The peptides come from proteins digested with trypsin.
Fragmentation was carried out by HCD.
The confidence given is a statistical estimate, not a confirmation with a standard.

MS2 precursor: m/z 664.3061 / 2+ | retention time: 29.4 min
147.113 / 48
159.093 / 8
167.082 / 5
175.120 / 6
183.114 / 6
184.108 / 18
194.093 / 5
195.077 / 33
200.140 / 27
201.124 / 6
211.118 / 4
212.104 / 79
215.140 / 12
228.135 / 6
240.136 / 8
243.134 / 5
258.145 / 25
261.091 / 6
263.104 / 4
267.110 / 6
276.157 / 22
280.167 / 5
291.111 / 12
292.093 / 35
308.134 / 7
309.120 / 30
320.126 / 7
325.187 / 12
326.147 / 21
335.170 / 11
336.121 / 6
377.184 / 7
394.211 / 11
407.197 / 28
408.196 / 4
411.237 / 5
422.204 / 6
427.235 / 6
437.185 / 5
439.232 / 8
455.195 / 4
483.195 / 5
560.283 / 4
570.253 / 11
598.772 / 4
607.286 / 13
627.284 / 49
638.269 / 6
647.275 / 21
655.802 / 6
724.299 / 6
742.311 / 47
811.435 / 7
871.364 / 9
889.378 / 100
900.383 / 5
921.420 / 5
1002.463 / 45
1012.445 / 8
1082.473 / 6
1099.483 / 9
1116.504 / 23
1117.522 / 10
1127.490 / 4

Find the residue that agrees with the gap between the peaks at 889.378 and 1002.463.
The step is 113.085; leucine or isoleucine (L/I) has residue mass 113.084 and matches it.

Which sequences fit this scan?
NPNIFDGYMEK
Match confidence: high

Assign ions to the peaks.
y1 at 147.113; a2 at 184.108; b2-H2O at 194.093; b2-NH3 at 195.077; int(NI-CO) at 200.140; b2 at 212.104; int(NI) at 228.135; y2-H2O at 258.145; int(ME) at 261.091; int(FD) at 263.104; y2 at 276.157; b3-H2O at 308.134; b3-NH3 at 309.120; int(FDG) at 320.126; int(PNI) at 325.187; b3 at 326.147; int(DGY) at 336.121; y3 at 407.197; a4 at 411.237; b4-NH3 at 422.204; b4 at 439.232; y10-NH3^2 at 598.772; y10^2 at 607.286; y5 at 627.284; y6-H2O at 724.299; y6 at 742.311; y7-H2O at 871.364; y7 at 889.378; b8 at 921.420; y8 at 1002.463; y9-NH3 at 1099.483; y9 at 1116.504